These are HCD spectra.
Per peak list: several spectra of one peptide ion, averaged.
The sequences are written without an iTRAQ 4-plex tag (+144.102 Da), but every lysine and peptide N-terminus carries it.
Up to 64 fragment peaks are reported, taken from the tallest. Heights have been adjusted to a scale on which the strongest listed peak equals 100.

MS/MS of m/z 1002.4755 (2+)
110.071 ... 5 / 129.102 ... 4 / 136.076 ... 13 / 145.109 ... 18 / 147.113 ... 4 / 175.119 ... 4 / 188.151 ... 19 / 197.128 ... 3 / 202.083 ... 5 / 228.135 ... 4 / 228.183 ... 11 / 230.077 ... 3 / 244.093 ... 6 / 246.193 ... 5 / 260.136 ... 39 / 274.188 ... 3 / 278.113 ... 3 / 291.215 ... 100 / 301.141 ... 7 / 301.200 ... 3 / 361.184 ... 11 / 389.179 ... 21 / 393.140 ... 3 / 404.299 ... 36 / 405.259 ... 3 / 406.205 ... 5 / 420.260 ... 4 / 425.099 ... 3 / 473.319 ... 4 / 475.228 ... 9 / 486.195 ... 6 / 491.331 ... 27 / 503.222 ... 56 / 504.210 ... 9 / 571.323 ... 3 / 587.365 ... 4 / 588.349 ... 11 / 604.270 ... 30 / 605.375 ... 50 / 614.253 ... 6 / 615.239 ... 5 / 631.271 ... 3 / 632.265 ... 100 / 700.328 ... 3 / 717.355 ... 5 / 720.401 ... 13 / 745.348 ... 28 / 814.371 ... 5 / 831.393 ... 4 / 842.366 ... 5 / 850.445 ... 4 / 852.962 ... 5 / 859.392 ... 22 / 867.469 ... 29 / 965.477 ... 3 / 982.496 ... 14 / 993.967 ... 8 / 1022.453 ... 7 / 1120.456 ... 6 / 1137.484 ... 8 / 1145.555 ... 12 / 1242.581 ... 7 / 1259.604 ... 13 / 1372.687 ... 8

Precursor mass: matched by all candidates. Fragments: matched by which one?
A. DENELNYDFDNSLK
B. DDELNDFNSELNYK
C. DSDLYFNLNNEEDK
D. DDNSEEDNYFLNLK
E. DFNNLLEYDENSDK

Candidate A: DENELNYDFDNSLK.

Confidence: 99%
Annotation:
y1	291.215
y2	404.299
y3	491.331
y4	605.375
y5	720.401
y6	867.469
y7	982.496
y8	1145.555
y9	1259.604
y10	1372.687
b1	260.136
b2	389.179
b3	503.222
b4	632.265
b5	745.348
b6	859.392
b7	1022.453
b8	1137.484
y1-NH3	274.188
y3-H2O	473.319
y4-H2O	587.365
y4-NH3	588.349
y6-NH3	850.445
y7-NH3	965.477
y9-NH3	1242.581
b3-NH3	486.195
b4-H2O	614.253
b4-NH3	615.239
b6-NH3	842.366
b8-NH3	1120.456
a2	361.184
a3	475.228
a4	604.270
a5	717.355
a6	831.393
parent-NH3++	993.967
int. NS	202.083
int. LN	228.135
int. DN	230.077
int. EN	244.093
int. NY	278.113
int. NYD	393.140
Y immonium	136.076
cleaved tag	145.109